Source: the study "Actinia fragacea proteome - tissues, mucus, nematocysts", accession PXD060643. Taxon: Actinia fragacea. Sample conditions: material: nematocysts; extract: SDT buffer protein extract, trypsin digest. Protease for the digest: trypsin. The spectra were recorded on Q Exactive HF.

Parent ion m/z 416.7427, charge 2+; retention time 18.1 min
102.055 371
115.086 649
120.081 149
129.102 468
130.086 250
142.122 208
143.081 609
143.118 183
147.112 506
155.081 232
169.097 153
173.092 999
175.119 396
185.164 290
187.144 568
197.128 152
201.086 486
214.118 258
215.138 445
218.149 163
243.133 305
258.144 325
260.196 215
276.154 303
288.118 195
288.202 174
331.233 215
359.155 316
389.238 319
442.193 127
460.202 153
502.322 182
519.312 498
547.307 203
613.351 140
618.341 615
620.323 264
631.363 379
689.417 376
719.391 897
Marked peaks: y1+ = 147.112; y2+ = 260.196; y3+ = 331.233; y5+ = 547.307; y6+ = 618.341; y7+ = 719.391; b2+ = 215.138; y1-H2O+ = 129.102; y1-NH3+ = 130.086; b2-H2O+ = 197.128; a2+ = 187.144; int(ASE) = 288.118; int(ASEA) = 359.155; imm. E = 102.055
Candidates:
1. ITASEAIK | near certain
Chemical formula: C36H65N9O13 | Theoretical neutral mass: 831.4702 Da | Matched intensity: 39% | Bond coverage: 6 of 7 | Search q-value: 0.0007 | Measured neutral mass: 831.471 Da